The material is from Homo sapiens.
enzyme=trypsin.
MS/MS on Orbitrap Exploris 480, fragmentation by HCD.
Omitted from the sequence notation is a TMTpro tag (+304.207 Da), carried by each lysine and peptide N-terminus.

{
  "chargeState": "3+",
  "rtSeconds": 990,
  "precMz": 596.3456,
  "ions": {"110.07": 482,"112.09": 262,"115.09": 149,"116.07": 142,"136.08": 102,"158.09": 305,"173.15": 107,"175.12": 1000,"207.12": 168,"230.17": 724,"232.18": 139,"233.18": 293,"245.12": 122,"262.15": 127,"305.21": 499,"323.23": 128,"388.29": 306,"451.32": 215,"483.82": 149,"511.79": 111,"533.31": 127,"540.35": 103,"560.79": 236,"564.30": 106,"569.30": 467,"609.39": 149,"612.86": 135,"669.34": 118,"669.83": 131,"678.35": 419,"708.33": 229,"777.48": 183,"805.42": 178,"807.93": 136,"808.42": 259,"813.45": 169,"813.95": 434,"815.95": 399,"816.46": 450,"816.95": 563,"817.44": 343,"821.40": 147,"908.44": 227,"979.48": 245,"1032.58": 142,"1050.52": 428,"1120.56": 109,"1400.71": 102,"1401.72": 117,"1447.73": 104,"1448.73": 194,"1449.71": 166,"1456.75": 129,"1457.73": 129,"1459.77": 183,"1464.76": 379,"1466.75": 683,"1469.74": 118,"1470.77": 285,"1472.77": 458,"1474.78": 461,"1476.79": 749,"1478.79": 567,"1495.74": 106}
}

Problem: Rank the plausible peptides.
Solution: KAASLGSSQSSR
Certainty: 99%
Could also be: none close

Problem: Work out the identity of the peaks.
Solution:
112.09 imm R-NH3
158.09 y1-NH3+
175.12 y1+
245.12 y2-NH3+
262.15 y2+
305.21 whole tag
483.82 b4++
540.35 b5++
708.33 y7+
821.40 y8+
908.44 y9+
979.48 y10+
1050.52 y11+

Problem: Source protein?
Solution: Isoform 5 of Calpastatin (CAST, P20810-5), residues 48 to 59.